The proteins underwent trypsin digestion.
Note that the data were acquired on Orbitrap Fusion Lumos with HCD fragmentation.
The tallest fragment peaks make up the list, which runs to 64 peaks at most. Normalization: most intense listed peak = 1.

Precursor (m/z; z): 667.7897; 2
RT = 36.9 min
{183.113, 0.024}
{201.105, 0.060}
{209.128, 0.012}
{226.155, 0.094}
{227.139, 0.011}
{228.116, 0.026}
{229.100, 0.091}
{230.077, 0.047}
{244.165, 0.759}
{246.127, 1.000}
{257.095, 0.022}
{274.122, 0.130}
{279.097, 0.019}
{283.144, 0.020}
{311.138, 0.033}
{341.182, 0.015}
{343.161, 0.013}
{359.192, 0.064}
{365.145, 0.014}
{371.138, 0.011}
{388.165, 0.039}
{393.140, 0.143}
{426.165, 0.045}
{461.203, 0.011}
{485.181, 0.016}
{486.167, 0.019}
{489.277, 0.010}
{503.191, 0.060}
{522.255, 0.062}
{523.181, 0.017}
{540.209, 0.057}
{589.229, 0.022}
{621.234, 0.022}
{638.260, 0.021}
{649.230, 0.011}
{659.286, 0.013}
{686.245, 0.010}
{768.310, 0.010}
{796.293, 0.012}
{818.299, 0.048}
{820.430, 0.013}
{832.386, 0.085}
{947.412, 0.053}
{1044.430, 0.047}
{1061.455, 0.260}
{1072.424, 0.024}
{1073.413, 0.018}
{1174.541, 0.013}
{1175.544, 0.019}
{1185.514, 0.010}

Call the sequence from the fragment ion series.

The precursor ion (m/z 667.7897, charge 2+) has a neutral mass of 1333.565 Da.

y series (read from the C-terminus; start 19.018, water plus a proton):
y2 244.165: +225.147 = a mass that would fit K + P
y3 359.192: +115.027 = D
y4 522.255: +163.063 = Y
y6 832.386: +310.131 = a mass that would fit F + Y
y7 947.412: +115.026 = D
y8 1061.455: +114.043 = N
y9 1174.541: +113.086 = L/I
Remainder from the last y ion to MH+: 160.03 = C(+57.02)

b series, N-terminal residue first, counted from a proton (1.007):
b2 274.122: +273.115 = a mass that would fit C(+57.02) + L/I, or S + W
b3 388.165: +114.043 = N
b4 503.191: +115.026 = D

That gives C(cam)LND<310.131>YD<225.147>; these steps do not settle the rest. L is written for L/I.

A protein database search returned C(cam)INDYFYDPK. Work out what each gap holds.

- YF: calculated 310.132, observed 310.131
- PK: calculated 225.148, observed 225.147
Whole peptide: calculated 1333.565 Da, measured 1333.565.

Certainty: 99%
Peak labels: {"y2": 244.165, "y3": 359.192, "y4": 522.255, "y6": 832.386, "y7": 947.412, "y8": 1061.455, "y9": 1174.541, "b2": 274.122, "b3": 388.165, "b4": 503.191, "y2-H2O": 226.155, "y2-NH3": 227.139, "y3-H2O": 341.182, "y8-NH3": 1044.430, "b3-NH3": 371.138, "b4-H2O": 485.181, "b4-NH3": 486.167, "b5-NH3": 649.230, "b6-NH3": 796.293, "a2": 246.127, "internal-ND": 230.077, "internal-DY": 279.097, "internal-YF-CO": 283.144, "internal-YF": 311.138, "internal-IND": 343.161, "internal-NDY": 393.140, "internal-DYF": 426.165, "internal-NDYF": 540.209, "internal-DYFY": 589.229, "y9 iso1": 1175.544}